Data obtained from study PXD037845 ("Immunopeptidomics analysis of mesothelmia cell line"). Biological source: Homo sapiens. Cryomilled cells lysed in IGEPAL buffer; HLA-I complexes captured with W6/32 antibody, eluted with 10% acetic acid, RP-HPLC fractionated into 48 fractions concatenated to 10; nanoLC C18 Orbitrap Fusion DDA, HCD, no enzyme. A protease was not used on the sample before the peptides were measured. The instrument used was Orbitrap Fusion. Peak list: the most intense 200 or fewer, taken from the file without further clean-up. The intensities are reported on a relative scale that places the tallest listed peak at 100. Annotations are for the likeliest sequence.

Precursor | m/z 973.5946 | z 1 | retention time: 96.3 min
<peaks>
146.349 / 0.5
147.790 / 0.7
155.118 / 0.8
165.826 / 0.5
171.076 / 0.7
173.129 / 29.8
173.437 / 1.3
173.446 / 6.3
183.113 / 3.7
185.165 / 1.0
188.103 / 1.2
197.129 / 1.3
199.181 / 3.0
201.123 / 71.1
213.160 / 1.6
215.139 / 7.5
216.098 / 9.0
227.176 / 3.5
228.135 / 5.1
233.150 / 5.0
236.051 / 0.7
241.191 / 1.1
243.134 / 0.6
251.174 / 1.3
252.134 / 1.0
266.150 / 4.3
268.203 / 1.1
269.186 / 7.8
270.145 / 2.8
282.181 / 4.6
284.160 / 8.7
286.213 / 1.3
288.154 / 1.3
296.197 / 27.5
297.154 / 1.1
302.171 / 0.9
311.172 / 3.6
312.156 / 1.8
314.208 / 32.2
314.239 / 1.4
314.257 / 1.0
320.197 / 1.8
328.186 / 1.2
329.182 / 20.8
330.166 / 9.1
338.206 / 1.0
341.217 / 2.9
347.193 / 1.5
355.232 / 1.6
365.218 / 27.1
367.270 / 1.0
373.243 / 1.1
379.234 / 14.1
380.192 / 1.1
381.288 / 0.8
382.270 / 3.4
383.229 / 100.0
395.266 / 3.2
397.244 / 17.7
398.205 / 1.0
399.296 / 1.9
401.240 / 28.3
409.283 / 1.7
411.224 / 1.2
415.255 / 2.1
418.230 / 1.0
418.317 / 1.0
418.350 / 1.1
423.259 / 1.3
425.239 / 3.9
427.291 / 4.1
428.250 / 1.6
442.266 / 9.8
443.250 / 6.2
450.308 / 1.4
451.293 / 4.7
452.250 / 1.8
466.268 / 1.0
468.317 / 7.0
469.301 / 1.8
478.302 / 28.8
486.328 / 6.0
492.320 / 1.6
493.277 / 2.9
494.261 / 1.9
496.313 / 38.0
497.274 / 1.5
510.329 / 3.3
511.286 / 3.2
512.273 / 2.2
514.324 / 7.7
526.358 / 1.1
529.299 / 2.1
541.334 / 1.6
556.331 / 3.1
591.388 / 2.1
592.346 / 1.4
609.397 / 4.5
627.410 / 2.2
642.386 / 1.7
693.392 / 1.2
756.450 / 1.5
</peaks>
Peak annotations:
- b4-H2O, 383.229
- b2, 201.123
- b5-H2O, 496.313
- b3, 314.208
- a2, 173.129
- b4, 401.240
- y3-H2O, 329.182
- y4-H2O, 442.266
- internal NT, 216.098
- b5, 514.324
- y2-H2O, 215.139
- y4-NH3, 443.250
- a5, 486.328
- internal LN, 228.135
- y2, 233.150
- b6-H2O, 609.397
- internal ISIL, 427.291
- internal IL, 227.176
- y5-NH3, 556.331
- internal IL-CO, 199.181
- internal ILN, 341.217
- b6, 627.410
- y6-H2O, 642.386
- internal VI, 213.160
- internal SILN, 428.250
- y7-NH3, 756.450
- y3, 347.193
- a3, 286.213
- internal NT-CO, 188.103
- a4, 373.243
- internal VI-CO, 185.165
Ranked matches:
- TVISILNTI, very high
Mods: none
Calculated monoisotopic mass: 972.5855 Da
Error: +1.8 ppm
Share of listed intensity explained: 61%
From protein: Catenin delta-1 (CTNND1, O60716)
Location: 774-782